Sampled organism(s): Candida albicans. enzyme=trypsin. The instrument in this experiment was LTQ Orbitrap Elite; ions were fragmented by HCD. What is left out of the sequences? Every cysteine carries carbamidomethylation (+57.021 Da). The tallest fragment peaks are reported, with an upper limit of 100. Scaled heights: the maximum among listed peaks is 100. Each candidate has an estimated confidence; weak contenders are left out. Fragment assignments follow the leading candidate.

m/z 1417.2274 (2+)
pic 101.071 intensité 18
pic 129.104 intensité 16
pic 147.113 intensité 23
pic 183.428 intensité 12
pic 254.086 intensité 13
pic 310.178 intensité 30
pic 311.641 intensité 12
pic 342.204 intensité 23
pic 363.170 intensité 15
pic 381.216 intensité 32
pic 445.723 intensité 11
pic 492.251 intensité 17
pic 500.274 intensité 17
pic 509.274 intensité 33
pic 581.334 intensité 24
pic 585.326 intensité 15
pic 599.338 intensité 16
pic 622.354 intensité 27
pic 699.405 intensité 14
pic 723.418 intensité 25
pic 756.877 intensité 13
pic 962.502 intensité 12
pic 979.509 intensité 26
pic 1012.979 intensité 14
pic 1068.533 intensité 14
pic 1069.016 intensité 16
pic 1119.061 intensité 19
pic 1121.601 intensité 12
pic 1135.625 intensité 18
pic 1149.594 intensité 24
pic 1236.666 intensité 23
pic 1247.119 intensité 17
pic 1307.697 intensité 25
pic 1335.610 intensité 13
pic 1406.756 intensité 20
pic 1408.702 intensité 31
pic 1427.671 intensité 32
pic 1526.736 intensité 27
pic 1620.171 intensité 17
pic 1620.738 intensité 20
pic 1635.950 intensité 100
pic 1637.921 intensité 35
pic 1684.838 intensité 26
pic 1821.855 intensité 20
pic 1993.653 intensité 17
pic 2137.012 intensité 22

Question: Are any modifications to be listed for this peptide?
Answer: No, none to report.

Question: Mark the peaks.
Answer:
ion	m/z
Q immonium	101.071
y1-H2O	129.104
y1	147.113
y2	310.178
b3	342.204
QAY internal	363.170
y3	381.216
y4-NH3	492.251
b5	500.274
y4	509.274
b6-H2O	581.334
b6	599.338
y5	622.354
y6	723.418
y8-NH3	962.502
y8	979.509
y19++	1068.533
a11	1121.601
y10	1135.625
b11	1149.594
y11	1236.666
y12	1307.697
y13	1406.756
prec-NH3++	1408.702
b13	1427.671
b14	1526.736
y15	1684.838

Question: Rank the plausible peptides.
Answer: LLDASVVGQEHYDVATGVQQTLQAYK - almost certain

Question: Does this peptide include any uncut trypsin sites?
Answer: No missed sites.